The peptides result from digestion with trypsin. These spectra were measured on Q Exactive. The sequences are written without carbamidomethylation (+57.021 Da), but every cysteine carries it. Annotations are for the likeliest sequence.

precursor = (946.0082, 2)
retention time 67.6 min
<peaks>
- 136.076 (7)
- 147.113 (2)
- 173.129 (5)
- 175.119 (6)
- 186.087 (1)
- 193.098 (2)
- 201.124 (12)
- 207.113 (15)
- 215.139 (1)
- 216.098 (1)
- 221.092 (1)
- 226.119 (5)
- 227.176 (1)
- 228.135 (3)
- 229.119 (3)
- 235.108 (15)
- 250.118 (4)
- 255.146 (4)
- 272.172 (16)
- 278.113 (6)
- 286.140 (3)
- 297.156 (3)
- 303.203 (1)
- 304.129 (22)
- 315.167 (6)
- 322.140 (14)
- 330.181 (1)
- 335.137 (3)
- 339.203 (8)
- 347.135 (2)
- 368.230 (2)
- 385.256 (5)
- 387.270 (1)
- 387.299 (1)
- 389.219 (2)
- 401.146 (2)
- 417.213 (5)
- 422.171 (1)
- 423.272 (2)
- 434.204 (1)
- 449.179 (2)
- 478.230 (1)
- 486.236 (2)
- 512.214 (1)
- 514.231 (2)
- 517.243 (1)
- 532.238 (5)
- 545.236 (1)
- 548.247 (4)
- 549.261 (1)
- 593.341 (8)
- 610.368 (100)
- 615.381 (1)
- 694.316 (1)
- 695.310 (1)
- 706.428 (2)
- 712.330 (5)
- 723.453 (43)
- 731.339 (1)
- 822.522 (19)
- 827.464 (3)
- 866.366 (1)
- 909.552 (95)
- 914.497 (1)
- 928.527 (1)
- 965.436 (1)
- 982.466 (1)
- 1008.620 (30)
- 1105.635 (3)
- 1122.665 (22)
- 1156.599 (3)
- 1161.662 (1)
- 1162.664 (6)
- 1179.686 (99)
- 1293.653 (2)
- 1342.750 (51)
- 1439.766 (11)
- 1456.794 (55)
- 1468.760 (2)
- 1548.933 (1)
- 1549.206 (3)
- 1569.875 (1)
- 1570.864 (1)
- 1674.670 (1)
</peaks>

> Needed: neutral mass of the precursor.
(m/z − 1.00728) × 2 = 1890.002 Da.

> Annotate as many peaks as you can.
175.119 y1, 272.172 y2, 385.256 y3, 610.368 y5, 723.453 y6, 822.522 y7, 909.552 y8, 1008.620 y9, 1122.665 y10, 1179.686 y11, 1342.750 y12, 1456.794 y13, 1569.875 y14, 235.108 b2, 322.140 b3, 712.330 b6, 982.466 b9, 255.146 y2-NH3, 368.230 y3-NH3, 593.341 y5-NH3, 706.428 y6-NH3, 1105.635 y10-NH3, 1162.664 y11-NH3, 1439.766 y13-NH3, 304.129 b3-H2O, 417.213 b4-H2O, 532.238 b5-NH3, 694.316 b6-H2O, 695.310 b6-NH3, 866.366 b8-NH3, 965.436 b9-NH3, 207.113 a2, 173.129 internal SI-CO, 193.098 internal YG-CO, 201.124 internal SI, 221.092 internal YG, 226.119 internal PQ, 228.135 internal IN, 250.118 internal NY-CO, 278.113 internal NY, 297.156 internal SIN-H2O, 315.167 internal SIN, 335.137 internal NYG, 339.203 internal LPQ, 434.204 internal YGNV, 449.179 internal NYGN, 478.230 internal SINY, 136.076 immonium Y

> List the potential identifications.
SFSINYGNVSVLPQLPR (0.99)

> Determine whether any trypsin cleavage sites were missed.
No missed cleavages.